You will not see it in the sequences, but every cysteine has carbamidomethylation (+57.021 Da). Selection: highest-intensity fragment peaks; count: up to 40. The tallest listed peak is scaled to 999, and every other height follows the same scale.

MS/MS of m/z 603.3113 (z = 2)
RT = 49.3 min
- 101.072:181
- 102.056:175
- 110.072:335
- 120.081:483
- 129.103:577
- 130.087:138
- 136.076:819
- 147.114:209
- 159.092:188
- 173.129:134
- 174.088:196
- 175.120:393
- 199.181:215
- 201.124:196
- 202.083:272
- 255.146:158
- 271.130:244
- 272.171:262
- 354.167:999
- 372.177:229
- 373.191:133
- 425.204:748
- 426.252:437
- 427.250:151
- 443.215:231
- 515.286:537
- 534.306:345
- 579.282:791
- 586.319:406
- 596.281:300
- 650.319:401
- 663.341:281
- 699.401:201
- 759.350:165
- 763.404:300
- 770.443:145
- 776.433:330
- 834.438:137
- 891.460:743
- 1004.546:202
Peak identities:
y1 +R: 175.120
y2 +P: 272.171
y4 +YV: 534.306
y6 +LE: 776.433
y7 +D: 891.460
y8 +I: 1004.546
b2 +NS: 202.083
y2-NH3: 255.146
a2: 174.088
imm E: 102.056
imm Y: 136.076
Top candidate: NSIDLEYVPR
Chance of being right: 0.90
Mods: none | Chemical formula: C53H84N14O18 | Bond coverage: 6 of 9 | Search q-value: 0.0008 | Measured neutral mass: 1204.608 Da | Order not shown by the fragments: N1-S2, L5-E6, Y7-V8

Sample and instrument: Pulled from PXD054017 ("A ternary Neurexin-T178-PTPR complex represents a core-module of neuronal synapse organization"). Species listed for the study: Mus musculus and Rattus norvegicus. The digest was prepared with trypsin. Fragmented by HCD.